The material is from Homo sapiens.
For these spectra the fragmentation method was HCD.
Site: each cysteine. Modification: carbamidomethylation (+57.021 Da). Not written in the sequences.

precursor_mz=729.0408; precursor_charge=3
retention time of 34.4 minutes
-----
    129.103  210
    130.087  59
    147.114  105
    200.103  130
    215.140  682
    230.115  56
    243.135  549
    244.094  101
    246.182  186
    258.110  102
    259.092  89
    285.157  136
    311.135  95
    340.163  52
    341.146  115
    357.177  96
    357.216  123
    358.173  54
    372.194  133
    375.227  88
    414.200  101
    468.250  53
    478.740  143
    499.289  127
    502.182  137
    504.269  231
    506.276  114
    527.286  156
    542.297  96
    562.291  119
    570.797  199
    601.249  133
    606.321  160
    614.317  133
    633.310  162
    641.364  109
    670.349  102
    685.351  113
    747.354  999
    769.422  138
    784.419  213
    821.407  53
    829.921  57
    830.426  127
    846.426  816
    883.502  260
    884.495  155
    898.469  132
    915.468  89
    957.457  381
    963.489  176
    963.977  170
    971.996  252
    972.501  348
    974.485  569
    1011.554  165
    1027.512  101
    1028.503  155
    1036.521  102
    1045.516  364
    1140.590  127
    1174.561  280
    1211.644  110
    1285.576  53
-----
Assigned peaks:
147.11	y1
246.18	y2
375.23	y3
504.27	y4
633.31	y5
747.35	y6
846.43	y7
974.49	y8
1045.52	y9
1174.56	y10
499.29	b4
784.42	b6
883.50	b7
1011.55	b8
506.28	b8++
1140.59	b9
570.80	b9++
1211.64	b10
606.32	b10++
670.35	b11++
129.10	y1-H2O
130.09	y1-NH3
357.22	y3-H2O
957.46	y8-NH3
478.74	y8-H2O++
1027.51	y9-H2O
1028.50	y9-NH3
1285.58	y11-NH3
562.29	b9-NH3++
200.10	AQ internal
230.12	QE-CO internal
244.09	NE internal
258.11	QE internal
259.09	EE internal
357.18	EVQ internal
502.18	NEEE internal
Putative IDs:
* EKLQREVQEAQVNEEEVK (confidence 0.85)
Mods: none | Precursor mass error: -0.8 ppm | Intensity explained: 62% | Backbone bonds with an ion: 13 of 17 | Source protein: Ras association domain-containing protein 8 (RASSF8, Q8NHQ8) | Protein positions: 275-292 | Taxon: Homo sapiens | Precursor neutral mass: 2184.101 Da | Residues whose order the peaks leave open: E1-Q4, R5-E6